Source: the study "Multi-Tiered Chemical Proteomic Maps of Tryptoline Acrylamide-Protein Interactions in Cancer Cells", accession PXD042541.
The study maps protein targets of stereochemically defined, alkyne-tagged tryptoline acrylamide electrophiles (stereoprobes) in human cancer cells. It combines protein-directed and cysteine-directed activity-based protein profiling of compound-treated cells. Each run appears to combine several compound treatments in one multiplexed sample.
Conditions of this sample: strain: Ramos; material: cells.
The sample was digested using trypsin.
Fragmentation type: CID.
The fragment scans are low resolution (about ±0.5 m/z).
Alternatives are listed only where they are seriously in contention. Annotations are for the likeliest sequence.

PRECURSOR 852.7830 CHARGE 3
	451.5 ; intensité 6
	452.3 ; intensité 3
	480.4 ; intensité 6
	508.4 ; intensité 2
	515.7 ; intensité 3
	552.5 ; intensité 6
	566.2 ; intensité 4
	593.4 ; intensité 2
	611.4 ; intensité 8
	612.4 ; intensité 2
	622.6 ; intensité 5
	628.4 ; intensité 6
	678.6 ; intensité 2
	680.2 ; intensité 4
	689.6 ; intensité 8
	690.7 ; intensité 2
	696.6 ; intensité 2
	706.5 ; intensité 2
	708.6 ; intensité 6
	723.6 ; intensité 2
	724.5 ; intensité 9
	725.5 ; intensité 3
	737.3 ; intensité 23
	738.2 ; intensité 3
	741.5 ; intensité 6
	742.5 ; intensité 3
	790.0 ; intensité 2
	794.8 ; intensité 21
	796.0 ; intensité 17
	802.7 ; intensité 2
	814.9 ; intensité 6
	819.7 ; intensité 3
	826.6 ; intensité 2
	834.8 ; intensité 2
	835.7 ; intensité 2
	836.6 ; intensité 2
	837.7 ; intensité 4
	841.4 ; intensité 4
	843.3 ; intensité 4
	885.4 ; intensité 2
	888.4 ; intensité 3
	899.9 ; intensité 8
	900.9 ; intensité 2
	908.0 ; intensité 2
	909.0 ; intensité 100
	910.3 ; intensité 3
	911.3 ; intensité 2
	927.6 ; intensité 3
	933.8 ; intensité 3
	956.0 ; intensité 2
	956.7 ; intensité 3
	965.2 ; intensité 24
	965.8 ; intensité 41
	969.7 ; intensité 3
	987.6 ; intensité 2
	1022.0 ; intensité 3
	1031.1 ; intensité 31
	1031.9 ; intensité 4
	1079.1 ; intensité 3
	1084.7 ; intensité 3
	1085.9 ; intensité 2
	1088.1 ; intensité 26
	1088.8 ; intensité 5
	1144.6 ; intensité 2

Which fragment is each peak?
{"y1": 451.5, "b5-NH3": 480.4, "y2": 552.5, "b6-NH3": 611.4, "b6-NH3 isotope": 612.4, "b6": 628.4, "y3": 689.6, "y3 isotope": 690.7, "y10^2": 708.6, "b7-NH3": 724.5, "b7-NH3 isotope": 725.5, "y11^2": 737.3, "b7": 741.5, "b7 isotope": 742.5, "y12^2": 794.8, "y4": 802.7, "y15^2": 965.2, "b10": 1084.7, "b10 isotope": 1085.9, "y17^2": 1088.1}

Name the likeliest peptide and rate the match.
DGPLNMILDDGGDLTNLIHTK[+304.2071] [confident, 99%]

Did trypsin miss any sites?
No site was missed.

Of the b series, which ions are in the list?
b6, b7 and b10.

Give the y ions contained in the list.
y1, y2, y3, y4, y10, y11, y12, y15 and y17.

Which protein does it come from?
Adenosylhomocysteinase (AHCY, P23526), residues 122 to 142.